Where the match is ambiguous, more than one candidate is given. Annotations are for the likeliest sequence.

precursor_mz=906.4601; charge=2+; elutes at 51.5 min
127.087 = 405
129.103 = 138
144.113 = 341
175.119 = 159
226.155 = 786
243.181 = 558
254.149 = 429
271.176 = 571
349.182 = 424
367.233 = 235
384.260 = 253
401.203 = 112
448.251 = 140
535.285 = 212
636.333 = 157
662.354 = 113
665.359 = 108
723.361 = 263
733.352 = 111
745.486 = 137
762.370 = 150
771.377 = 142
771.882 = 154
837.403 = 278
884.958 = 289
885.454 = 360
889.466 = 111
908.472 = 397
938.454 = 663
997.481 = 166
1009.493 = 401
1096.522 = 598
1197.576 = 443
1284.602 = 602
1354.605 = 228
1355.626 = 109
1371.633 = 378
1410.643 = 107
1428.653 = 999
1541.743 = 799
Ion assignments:
175.119: y1 +R
349.182: y3 +SS
448.251: y4 +V
535.285: y5 +S
636.333: y6 +T
723.361: y7 +S
837.403: y8 +N
938.454: y9 +T
1009.493: y10 +A
1096.522: y11 +S
1197.576: y12 +T
1284.602: y13 +S
1371.633: y14 +S
1428.653: y15 +G
1541.743: y16 +L
771.377: y16^2
271.176: b2 +[+43.0058]-KV
384.260: b3 +L
1354.605: y14-NH3
1410.643: y15-H2O
762.370: y16-H2O^2
254.149: b2-NH3
367.233: b3-NH3
144.113: a1
243.181: a2
771.882: y16^2 M+1
Top candidate: [+43.0058]-KVLGSSTSATNSTSVSSR, probability 99%
Molecular formula: C71H126N24O31 | Theoretical neutral mass: 1810.9021 Da | Mass error: +2.0 ppm | Cleavages seen: 15 of 17 | Residues whose order the peaks leave open: K1-V2

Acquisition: In terms of species, the sample is from Homo sapiens. Conditions of this sample: strain: LoVo. The digestion used trypsin. MS2 fragmentation method: HCD.